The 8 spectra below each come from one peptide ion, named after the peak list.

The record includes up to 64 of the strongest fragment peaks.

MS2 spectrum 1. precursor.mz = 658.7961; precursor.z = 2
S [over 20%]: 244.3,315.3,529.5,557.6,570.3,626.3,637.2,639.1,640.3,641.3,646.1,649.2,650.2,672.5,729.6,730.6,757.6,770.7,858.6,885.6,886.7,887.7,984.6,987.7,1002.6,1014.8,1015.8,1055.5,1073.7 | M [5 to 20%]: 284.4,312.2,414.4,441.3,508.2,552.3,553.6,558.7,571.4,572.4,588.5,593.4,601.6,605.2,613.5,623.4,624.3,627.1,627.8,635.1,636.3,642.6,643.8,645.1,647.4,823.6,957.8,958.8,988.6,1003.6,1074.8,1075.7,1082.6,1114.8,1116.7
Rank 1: EAEEEAEDVAPK
Confidence in the match: almost certain, 99%
Mods: none
Chemical formula: C54H85N13O25
Observed mass: 1315.578 Da
Order not fixed by the main ion series: E1-A2, A6-E7, P11-K12
Peak labels: 244.3: y2, 315.3: y3, 414.4: y4, 441.3: b4-H2O, 529.5: y5, 570.3: b5-H2O, 571.4: b5-H2O M+1, 588.5: b5, 650.2: prec-H2O(2+), 729.6: y7, 730.6: y7 M+1, 858.6: y8, 987.7: y9, 988.6: y9 M+1, 1002.6: b9, 1003.6: b9 M+1, 1073.7: b10, 1074.8: b10 M+1, 1116.7: y10

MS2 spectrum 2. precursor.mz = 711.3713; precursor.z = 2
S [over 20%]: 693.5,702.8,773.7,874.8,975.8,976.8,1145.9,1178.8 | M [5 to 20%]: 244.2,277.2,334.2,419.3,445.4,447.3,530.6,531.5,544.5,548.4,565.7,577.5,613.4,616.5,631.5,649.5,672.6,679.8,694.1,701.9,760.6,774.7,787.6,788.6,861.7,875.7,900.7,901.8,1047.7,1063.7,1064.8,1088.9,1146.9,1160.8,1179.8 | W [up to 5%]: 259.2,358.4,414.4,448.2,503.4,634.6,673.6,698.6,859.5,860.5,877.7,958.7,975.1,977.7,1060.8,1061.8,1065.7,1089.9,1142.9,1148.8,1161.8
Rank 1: M(+15.99)EGITTPVYGIPK
Confidence in the match: almost certain, 99%
Mods: oxidation on M1
Chemical formula: C64H104N14O20S
Protein match: indole-3-pyruvate monooxygenase (SELMODRAFT_178716, D8SCZ9)
Position in protein: 594-606
Observed mass: 1420.728 Da
Order not fixed by the main ion series: M1-E2, P7-V8, G10-I11, P12-K13
Peak labels: 244.2: y2, 259.2: b2-H2O, 277.2: b2, 334.2: b3, 414.4: y4, 419.3: a4, 447.3: b4, 448.2: b4 M+1, 548.4: b5, 577.5: y5, 631.5: b6-H2O, 649.5: b6, 702.8: prec-H2O(2+), 773.7: y7, 774.7: y7 M+1, 874.8: y8, 875.7: y8 M+1, 958.7: y9-NH3, 975.8: y9, 976.8: y9 M+1, 1047.7: b10-H2O, 1088.9: y10, 1089.9: y10 M+1, 1145.9: y11, 1146.9: y11 M+1, 1160.8: b11-H2O, 1161.8: b11-H2O M+1, 1178.8: b11, 1179.8: b11 M+1

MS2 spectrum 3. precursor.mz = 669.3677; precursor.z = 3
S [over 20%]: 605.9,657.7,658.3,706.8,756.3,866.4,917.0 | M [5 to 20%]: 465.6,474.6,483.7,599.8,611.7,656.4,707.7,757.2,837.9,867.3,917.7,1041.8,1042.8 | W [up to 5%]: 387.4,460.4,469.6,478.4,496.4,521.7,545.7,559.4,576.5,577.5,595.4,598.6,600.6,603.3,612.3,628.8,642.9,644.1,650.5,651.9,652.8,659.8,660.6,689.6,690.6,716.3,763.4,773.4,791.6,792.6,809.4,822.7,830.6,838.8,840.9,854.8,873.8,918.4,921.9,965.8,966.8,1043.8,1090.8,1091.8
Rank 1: SSTGYVTLRPAALLGWWK
Confidence in the match: almost certain, 99%
Mods: none
Chemical formula: C95H144N24O24
Observed mass: 2005.081 Da
Order not fixed by the main ion series: G4-Y5, T7-L8, P10-K18
Peak labels: 483.7: b9(2+), 595.4: b6, 611.7: y16(3+), 706.8: y12(2+) or b14-H2O(2+), 756.3: y13(2+), 809.4: b8, 837.9: b16(2+) or y14(2+), 866.4: y15(2+), 917.0: y16(2+), 1041.8: y9, 1042.8: y9 M+1

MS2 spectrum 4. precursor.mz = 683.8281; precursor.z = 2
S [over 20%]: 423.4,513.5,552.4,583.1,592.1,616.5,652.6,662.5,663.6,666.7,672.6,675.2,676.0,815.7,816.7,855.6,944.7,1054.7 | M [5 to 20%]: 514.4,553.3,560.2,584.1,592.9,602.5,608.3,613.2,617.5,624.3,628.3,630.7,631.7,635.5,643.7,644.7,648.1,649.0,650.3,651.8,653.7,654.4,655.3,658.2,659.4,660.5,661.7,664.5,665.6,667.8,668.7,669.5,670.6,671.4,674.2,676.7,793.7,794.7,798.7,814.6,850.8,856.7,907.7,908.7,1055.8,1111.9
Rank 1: AIQM(+15.99)NIQETM(+15.99)R
Confidence in the match: almost certain, 99%
Mods: oxidation on M4 and oxidation on M10
Chemical formula: C54H95N17O20S2
Protein match: mitogen-activated protein kinase kinase (NQK-1, D8SYB3)
Position in protein: 95-105
Observed mass: 1365.642 Da
Order not fixed by the main ion series: A1-I2, I6-Q7, T9-R11
Peak labels: 423.4: y3, 552.4: y4, 553.3: y4 M+1, 592.1: y9(2+), 662.5: y5-H2O, 669.5: b6-H2O, 670.6: b6-NH3, 675.2: prec-H2O(2+), 793.7: y6, 815.7: b7, 907.7: y7, 908.7: y7 M+1, 944.7: b8, 1054.7: y8, 1055.8: y8 M+1

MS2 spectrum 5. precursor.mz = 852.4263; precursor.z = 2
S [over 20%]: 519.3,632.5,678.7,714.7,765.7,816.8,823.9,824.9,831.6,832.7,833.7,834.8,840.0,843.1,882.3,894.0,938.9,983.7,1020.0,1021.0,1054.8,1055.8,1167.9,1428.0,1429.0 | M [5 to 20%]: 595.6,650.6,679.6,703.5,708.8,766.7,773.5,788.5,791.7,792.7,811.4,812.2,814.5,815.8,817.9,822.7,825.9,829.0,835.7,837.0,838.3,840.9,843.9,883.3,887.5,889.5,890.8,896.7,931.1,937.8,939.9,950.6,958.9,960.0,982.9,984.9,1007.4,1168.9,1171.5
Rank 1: EM(+15.99)PYIASMGIYVVSK
Confidence in the match: almost certain, 99%
Mods: oxidation on M2
Chemical formula: C77H122N16O23S2
Protein match: Glucose-1-phosphate adenylyltransferase (SELMODRAFT_115472, D8SER8)
Position in protein: 231-245
Observed mass: 1702.838 Da
Order not fixed by the main ion series: E1-M2, P3-Y4, Y11-K15
Peak labels: 519.3: b4-H2O, 595.6: y5, 632.5: b5-H2O, 650.6: b5, 703.5: b6-H2O, 708.8: y6, 714.7: y13(2+), 765.7: y7, 766.7: y7 M+1, 843.1: prec-H2O(2+), 896.7: y8, 983.7: y9, 984.9: y9 M+1, 1054.8: y10, 1055.8: y10 M+1, 1167.9: y11, 1168.9: y11 M+1, 1428.0: y13, 1429.0: y13 M+1

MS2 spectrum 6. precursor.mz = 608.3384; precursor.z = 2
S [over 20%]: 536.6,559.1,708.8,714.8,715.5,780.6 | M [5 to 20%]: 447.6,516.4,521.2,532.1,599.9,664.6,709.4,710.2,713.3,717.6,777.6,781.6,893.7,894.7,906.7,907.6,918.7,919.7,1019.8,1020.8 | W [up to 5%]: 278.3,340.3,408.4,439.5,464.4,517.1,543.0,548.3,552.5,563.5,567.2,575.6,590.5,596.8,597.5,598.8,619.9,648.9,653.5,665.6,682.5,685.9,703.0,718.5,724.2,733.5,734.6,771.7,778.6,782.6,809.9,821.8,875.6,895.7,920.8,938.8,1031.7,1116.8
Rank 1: VPIEITVGEMK
Confidence in the match: almost certain, 99%
Mods: none
Chemical formula: C54H94N12O17S
Observed mass: 1214.662 Da
Order not fixed by the main ion series: G8-E9, M10-K11
Peak labels: 278.3: y2, 439.5: b4, 464.4: y4, 552.5: b5, 559.1: y10(2+), 563.5: y5, 653.5: b6, 664.6: y6, 665.6: y6 M+1, 777.6: y7, 778.6: y7 M+1, 906.7: y8, 907.6: y8 M+1, 938.8: b9, 1019.8: y9, 1020.8: y9 M+1, 1116.8: y10

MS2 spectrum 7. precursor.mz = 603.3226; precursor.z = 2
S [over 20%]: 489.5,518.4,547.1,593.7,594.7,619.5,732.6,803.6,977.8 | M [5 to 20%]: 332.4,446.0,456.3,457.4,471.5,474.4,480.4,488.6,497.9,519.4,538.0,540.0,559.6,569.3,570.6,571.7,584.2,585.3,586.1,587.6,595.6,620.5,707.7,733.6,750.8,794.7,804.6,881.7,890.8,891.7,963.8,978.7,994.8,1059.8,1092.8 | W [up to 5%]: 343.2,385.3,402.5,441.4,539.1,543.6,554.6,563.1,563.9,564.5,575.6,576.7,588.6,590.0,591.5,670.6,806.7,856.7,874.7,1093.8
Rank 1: LDSSALTGEGKK
Confidence in the match: almost certain, 99%
Mods: none
Chemical formula: C50H88N14O20
Observed mass: 1204.631 Da
Order not fixed by the main ion series: G8-E9, G10-K11
Peak labels: 332.4: y3, 385.3: b4-H2O, 402.5: y8(2+), 446.0: y9(2+), 456.3: b5-H2O, 474.4: b5, 480.4: y10-H2O(2+), 489.5: y10(2+), 518.4: y5, 519.4: y5 M+1, 547.1: y11(2+), 594.7: prec-H2O(2+), 619.5: y6, 620.5: y6 M+1, 670.6: b7-H2O, 732.6: y7, 733.6: y7 M+1, 803.6: y8, 804.6: y8 M+1, 874.7: b9, 890.8: y9, 891.7: y9 M+1, 977.8: y10, 978.7: y10 M+1, 1059.8: b11, 1092.8: y11, 1093.8: y11 M+1

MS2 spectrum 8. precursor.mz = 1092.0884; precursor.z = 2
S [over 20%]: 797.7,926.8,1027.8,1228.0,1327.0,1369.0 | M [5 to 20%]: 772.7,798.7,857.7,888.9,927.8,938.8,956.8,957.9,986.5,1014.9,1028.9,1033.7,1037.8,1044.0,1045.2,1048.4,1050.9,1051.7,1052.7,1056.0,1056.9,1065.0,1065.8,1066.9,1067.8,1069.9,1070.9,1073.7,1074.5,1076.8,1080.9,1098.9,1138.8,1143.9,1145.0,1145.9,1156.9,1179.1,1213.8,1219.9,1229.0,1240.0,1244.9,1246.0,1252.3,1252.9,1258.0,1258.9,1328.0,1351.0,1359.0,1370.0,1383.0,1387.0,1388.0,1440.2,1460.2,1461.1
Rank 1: GWSLATQIVEATEPGLILER
Confidence in the match: highly likely, 90%
Mods: none
Chemical formula: C98H159N25O31
Observed mass: 2182.162 Da
Order not fixed by the main ion series: G1-Q7, P14-R20
Peak labels: 797.7: y7, 798.7: y7 M+1, 857.7: b8, 926.8: y8, 927.8: y8 M+1, 938.8: b9-H2O, 956.8: b9, 957.9: b9 M+1, 1027.8: y9, 1028.9: y9 M+1, 1067.8: b10-H2O, 1080.9: y10-H2O, 1098.9: y10, 1138.8: b11-H2O, 1156.9: b11, 1228.0: y11, 1229.0: y11 M+1, 1240.0: b12-H2O, 1258.0: b12, 1258.9: b12 M+1, 1327.0: y12, 1328.0: y12 M+1, 1369.0: b13-H2O, 1370.0: b13-H2O M+1, 1387.0: b13, 1388.0: b13 M+1, 1440.2: y13

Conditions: The analysed material came from Selaginella moellendorffii. The protease here was trypsin. Which instrument? Orbitrap Fusion Lumos. Low-resolution MS/MS; allow 0.5 m/z on fragment masses.